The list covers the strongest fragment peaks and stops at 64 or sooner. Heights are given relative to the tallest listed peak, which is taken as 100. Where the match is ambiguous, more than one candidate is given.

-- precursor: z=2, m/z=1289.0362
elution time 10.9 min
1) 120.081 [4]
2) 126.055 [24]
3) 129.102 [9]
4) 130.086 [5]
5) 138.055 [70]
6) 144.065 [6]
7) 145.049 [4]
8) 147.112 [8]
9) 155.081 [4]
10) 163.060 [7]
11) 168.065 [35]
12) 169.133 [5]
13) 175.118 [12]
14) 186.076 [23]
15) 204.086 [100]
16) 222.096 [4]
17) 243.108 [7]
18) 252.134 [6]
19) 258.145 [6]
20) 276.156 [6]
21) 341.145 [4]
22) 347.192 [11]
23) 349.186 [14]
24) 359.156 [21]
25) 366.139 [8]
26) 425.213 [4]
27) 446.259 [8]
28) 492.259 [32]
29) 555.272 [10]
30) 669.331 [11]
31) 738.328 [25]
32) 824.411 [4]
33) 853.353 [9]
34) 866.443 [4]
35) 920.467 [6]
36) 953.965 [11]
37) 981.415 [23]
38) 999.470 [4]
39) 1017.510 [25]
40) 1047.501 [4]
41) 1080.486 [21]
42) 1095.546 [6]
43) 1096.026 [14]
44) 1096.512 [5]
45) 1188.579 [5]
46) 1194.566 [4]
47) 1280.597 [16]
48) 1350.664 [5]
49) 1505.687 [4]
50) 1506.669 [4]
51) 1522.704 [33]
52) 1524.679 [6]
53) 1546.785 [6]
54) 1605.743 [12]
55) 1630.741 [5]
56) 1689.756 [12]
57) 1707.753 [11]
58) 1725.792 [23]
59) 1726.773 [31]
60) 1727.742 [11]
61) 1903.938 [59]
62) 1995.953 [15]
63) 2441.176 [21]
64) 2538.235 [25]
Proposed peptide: N(HexNAc2Hex4)QSLVQDMDSMVR
Match probability: 0.90
PTMs: an N-glycan of composition HexNAc2Hex4 on N1
Elemental formula: C100H169N21O53S2
Calculated monoisotopic mass: 2576.0616 Da
Mass error: -1.5 ppm
Explained intensity: 48%
Cleavages seen: 7 of 12
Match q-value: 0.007
Order not fixed by the main ion series: N1-Q2, S3-L4, M8-D9, S10-V12
Fragment ions:
175.12	y_1+
492.26	y_4+
738.33	y_6+
853.35	y_7+
981.42	y_8+
1080.49	y_9+
1280.60	y_11+
243.11	b_2+
425.21	b_4-H2O+
138.06	ox HexNAc fragment
144.07	ox HexNAc fragment
168.07	ox HexNAc-2H2O
186.08	ox HexNAc-H2O
204.09	ox HexNAc
366.14	ox HexHexNAc
1522.70	Y0+
1725.79	Y1+

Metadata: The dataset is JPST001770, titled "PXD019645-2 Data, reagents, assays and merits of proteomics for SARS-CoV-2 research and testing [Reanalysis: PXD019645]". The proteins were cleaved with trypsin. Instrument of acquisition: Orbitrap Fusion Lumos.